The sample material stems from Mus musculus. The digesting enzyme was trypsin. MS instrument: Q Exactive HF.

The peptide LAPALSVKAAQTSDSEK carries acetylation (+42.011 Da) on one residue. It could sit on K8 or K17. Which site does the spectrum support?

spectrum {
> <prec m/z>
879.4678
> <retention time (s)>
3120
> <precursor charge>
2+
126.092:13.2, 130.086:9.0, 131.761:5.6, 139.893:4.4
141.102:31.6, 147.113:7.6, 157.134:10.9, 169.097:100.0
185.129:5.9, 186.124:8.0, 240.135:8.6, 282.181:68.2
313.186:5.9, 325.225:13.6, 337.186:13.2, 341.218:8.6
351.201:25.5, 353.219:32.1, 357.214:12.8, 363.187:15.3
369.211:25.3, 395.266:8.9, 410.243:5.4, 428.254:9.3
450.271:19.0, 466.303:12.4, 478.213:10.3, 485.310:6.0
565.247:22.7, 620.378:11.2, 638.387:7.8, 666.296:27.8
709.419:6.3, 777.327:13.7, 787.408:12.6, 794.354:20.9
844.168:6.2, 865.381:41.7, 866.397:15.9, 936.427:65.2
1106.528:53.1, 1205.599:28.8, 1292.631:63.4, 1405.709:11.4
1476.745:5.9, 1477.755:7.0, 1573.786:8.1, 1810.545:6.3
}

The modification is on K8: LAPALSVK(ac)AAQTSDSEK. y(6) at 666.296, y(8) at 865.381 and y(9) at 936.427 can be explained by K8 but not by K17.

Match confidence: 0.99
Peak identities: 126.092 is imm. K(ac)-NH3; 130.086 is y(1)-NH3; 141.102 is internal AP-CO; 147.113 is y(1); 157.134 is a(2); 169.097 is internal AP; 185.129 is b(2); 240.135 is internal APA; 282.181 is b(3); 313.186 is internal K(ac)AA; 325.225 is a(4); 341.218 is internal VK(ac)A; 353.219 is b(4); 357.214 is internal SVK(ac); 363.187 is y(3); 369.211 is internal PALS; 466.303 is b(5); 478.213 is y(4); 565.247 is y(5); 638.387 is internal PALSVK(ac); 666.296 is y(6); 777.327 is y(7)-NH3; 787.408 is y(15)(2+); 794.354 is y(7); 865.381 is y(8); 936.427 is y(9); 1106.528 is y(10); 1205.599 is y(11); 1292.631 is y(12); 1405.709 is y(13); 1476.745 is y(14); 1477.755 is y(14) isotope; 1573.786 is y(15)